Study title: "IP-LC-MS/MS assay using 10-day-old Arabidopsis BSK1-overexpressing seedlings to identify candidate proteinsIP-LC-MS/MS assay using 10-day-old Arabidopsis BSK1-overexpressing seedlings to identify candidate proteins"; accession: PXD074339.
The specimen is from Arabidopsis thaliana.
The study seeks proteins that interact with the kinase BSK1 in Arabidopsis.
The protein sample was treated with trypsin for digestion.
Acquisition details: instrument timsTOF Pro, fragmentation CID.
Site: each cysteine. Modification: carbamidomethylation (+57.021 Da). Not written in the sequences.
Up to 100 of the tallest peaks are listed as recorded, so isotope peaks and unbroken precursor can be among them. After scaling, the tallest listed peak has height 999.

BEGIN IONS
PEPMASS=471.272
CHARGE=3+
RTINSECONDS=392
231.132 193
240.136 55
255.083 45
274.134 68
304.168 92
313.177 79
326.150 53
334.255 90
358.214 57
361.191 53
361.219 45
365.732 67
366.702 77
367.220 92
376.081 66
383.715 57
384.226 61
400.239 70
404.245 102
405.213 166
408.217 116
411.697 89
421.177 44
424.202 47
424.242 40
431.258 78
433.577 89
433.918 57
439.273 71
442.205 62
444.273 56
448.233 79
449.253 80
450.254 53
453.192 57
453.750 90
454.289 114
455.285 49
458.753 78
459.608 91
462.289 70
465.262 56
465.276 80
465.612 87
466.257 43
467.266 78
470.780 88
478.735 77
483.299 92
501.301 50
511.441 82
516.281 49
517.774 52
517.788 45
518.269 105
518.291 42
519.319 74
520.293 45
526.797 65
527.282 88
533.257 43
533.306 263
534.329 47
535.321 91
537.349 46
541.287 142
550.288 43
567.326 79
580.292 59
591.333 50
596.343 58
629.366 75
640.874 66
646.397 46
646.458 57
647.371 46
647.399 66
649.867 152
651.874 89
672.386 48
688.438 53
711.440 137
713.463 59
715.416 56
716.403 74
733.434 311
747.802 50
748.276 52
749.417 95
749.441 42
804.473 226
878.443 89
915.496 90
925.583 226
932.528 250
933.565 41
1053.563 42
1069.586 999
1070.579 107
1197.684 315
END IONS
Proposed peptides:
  LTKHQASLKTER (secure)
Calculated mass: 1410.7943 Da; Matched intensity: 41%; Cleavages seen: 10 of 11; Residues whose order the peaks leave open: E11-R12
Labelled peaks: 304.168 y2, 358.214 y6-H2O²⁺, 367.220 y6²⁺, 383.715 b7²⁺, 405.213 y3, 424.202 internal HQAS, 431.258 b8-H2O²⁺, 462.289 b4-H2O, 465.262 parent-H2O³⁺, 516.281 y4-NH3, 533.306 y4, 591.333 b5-NH3, 629.366 y5-NH3, 640.874 y11-H2O²⁺, 646.397 y5, 649.867 y11²⁺, 715.416 y6-H2O, 716.403 y6-NH3, 733.434 y6, 749.417 b7-NH3, 804.473 y7, 915.496 y8-NH3, 932.528 y8, 1069.586 y9, 1197.684 y10